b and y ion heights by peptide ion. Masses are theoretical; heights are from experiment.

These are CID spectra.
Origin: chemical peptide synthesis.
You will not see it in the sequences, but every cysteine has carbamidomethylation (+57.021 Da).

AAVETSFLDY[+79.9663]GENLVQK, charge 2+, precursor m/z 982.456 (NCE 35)
275.171 10 y2+,
371.193 40 b4+,
374.240 180 y3+,
472.240 90 b5+,
487.324 100 y4+,
559.272 60 b6+,
573.247 20 y9++,
601.367 240 y5+,
629.789 10 y10++,
703.324 50 y11++,
706.341 120 b7+,
730.409 110 y6+,
746.840 20 y12++,
787.431 639 y7+,
797.363 80 y13++,
819.425 200 b8+,
861.885 130 y14++,
911.419 180 y15++,
934.452 190 b9+,
946.938 30 y16++,
1030.460 430 y8+,
1145.487 999 y9+,
1177.481 250 b10+,
1234.503 70 b11+,
1258.572 989 y10+,
1363.545 150 b12+,
1405.640 420 y11+,
1477.588 110 b13+,
1492.672 350 y12+,
1590.672 230 b14+,
1593.720 200 y13+,
1689.741 230 b15+,
1722.762 10 y14+,
1817.799 80 b16+

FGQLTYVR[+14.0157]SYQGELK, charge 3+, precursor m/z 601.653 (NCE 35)
205.097 50 b2+,
260.197 40 y2+,
333.156 150 b3+,
446.261 90 y4+,
490.272 20 b8++,
497.769 110 y8++,
533.788 150 b9++,
547.287 170 b5+,
574.320 50 y5+,
615.319 10 b10++,
628.835 320 y10++,
679.349 919 b11++,
710.351 10 b6+,
735.901 999 y12++,
737.383 50 y6+,
772.381 60 b13++,
799.930 410 y13++,
809.419 20 b7+,
824.415 30 y7+,
828.441 430 y14++

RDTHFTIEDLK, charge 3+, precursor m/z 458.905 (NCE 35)
147.113 20 y1+,
255.625 20 b4++,
260.197 280 y2+,
272.135 40 b2+,
329.159 40 b5++,
379.683 50 b6++,
433.237 20 y7++,
436.225 30 b7++,
500.746 40 b8++,
510.242 80 b4+,
552.290 40 y9++,
558.259 999 b9++,
617.350 30 y5+,
657.310 20 b5+,
718.398 50 y6+,
758.358 10 b6+,
865.467 20 y7+

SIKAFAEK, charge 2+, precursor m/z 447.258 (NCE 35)
147.113 60 y1+,
201.123 140 b2+,
276.155 30 y2+,
329.218 30 b3+,
347.193 589 y3+,
400.255 80 b4+,
403.742 90 y7++,
494.261 140 y4+,
547.324 140 b5+,
565.298 589 y5+,
618.361 50 b6+,
693.393 999 y6+,
747.404 130 b7+

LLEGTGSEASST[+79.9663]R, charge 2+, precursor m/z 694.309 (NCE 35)
227.175 220 b2+,
356.133 220 y2+,
409.158 20 y7++,
413.239 100 b4+,
437.669 10 y8++,
443.165 140 y3+,
488.193 40 y9++,
514.287 270 b5+,
516.703 80 y10++,
530.197 450 y4+,
571.309 80 b6+,
581.225 999 y11++,
601.234 509 y5+,
637.767 270 y12++,
658.341 130 b7+,
730.277 190 y6+,
787.383 100 b8+,
817.309 310 y7+,
858.420 160 b9+,
874.330 849 y8+,
945.452 110 b10+,
975.378 220 y9+,
1032.484 789 b11+,
1161.442 350 y11+

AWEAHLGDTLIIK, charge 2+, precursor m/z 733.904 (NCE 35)
258.124 160 b2+,
260.197 100 y2+,
373.281 60 y3+,
387.166 120 b3+,
440.701 10 b8++,
458.203 60 b4+,
486.365 50 y4+,
505.306 230 y9++,
540.824 240 y10++,
547.767 50 b10++,
587.413 470 y5+,
595.262 350 b5+,
604.309 50 b11++,
605.346 320 y11++,
660.851 20 b12++,
698.385 130 y12++,
702.440 110 y6+,
708.346 649 b6+,
759.461 999 y7+,
765.368 60 b7+,
872.545 719 y8+,
880.395 390 b8+,
981.442 60 b9+,
1009.604 599 y9+,
1080.641 310 y10+,
1094.526 230 b10+,
1207.611 559 b11+,
1209.684 190 y11+,
1320.695 250 b12+

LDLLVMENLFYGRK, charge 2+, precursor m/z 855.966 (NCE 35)
303.214 10 y2+,
342.202 270 b3+,
360.235 120 y3+,
455.286 100 b4+,
523.299 230 y4+,
554.355 100 b5+,
579.292 70 y9++,
628.826 110 y10++,
670.367 330 y5+,
685.395 270 b6+,
741.911 500 y12++,
782.913 20 b13++,
783.451 140 y6+,
799.424 120 y13++,
814.438 70 b7+,
897.494 370 y7+,
928.481 50 b8+,
1026.537 420 y8+,
1041.565 100 b9+,
1157.577 999 y9+,
1188.633 40 b10+,
1256.646 470 y10+,
1351.697 20 b11+,
1369.730 70 y11+,
1564.819 50 b13+

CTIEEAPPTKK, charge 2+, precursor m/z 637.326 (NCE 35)
262.086 103 b2+,
275.208 21 y2+,
375.170 103 b3+,
376.255 31 y3+,
450.245 21 y8++,
473.308 103 y4+,
504.212 103 b4+,
506.787 134 y9++,
557.311 72 y10++,
564.274 31 b10++,
570.361 999 y5+,
641.398 93 y6+,
704.292 93 b6+,
770.441 340 y7+,
801.345 21 b7+,
899.483 515 y8+,
999.445 41 b9+,
1012.567 330 y9+,
1113.615 10 y10+,
1127.540 31 b10+

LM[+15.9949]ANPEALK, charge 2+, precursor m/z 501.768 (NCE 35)
147.113 10 y1+,
260.197 30 y2+,
261.127 170 b2+,
331.234 50 y3+,
332.164 80 b3+,
445.226 200 y8++,
446.207 110 b4+,
557.329 270 y5+,
671.372 160 y6+,
672.302 60 b6+,
742.409 999 y7+,
743.339 340 b7+,
856.423 40 b8+,
889.445 40 y8+

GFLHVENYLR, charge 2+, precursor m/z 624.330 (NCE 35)
205.097 30 b2+,
288.203 30 y2+,
318.181 20 b3+,
451.266 80 y3+,
455.240 200 b4+,
465.743 999 y7++,
522.285 390 y8++,
537.274 40 b9++,
554.309 310 b5+,
565.309 200 y4+,
595.819 90 y9++,
683.351 120 b6+,
694.352 699 y5+,
793.420 769 y6+,
797.394 70 b7+,
930.479 390 y7+,
960.457 60 b8+,
1043.563 60 y8+,
1073.542 100 b9+